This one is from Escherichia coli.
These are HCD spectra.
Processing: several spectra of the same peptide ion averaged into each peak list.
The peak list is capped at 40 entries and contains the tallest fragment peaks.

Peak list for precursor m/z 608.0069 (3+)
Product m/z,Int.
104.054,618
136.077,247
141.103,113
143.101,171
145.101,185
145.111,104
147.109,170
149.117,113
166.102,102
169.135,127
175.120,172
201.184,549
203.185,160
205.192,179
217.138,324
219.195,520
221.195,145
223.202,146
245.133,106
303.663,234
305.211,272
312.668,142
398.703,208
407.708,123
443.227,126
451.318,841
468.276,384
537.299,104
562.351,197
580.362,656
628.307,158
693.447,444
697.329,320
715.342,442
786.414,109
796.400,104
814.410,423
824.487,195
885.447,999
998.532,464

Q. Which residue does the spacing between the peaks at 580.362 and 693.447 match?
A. A gap of 113.085 fits leucine or isoleucine (L/I), residue mass 113.084.

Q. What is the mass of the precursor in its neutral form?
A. The neutral mass is 1820.999 Da, from (m/z − 1.00728) × 3.

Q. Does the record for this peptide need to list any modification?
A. Yes, as follows: an iTRAQ 8-plex tag on the N-terminus, carbamidomethylation on C2 and an iTRAQ 8-plex tag on K10.

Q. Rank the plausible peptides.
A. (+304.21)-YC(+57.02)SVALMLEK(+304.21) (prob. 99%)

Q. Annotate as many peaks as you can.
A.
* 104.054 = imm M
* 136.077 = imm Y
* 217.138 = int LM-CO
* 245.133 = int LM
* 305.211 = tag ion
* 451.318 = y(1)
* 468.276 = b(1)
* 562.351 = y(2)-H2O
* 580.362 = y(2)
* 628.307 = b(2)
* 693.447 = y(3)
* 697.329 = b(3)-H2O
* 715.342 = b(3)
* 786.414 = a(4)
* 796.400 = b(4)-H2O
* 814.410 = b(4)
* 824.487 = y(4)
* 885.447 = b(5)
* 998.532 = b(6)

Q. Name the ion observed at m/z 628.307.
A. The ion at m/z 628.307 is b(2), corresponding to the first 2 residues (YC), charge 1+.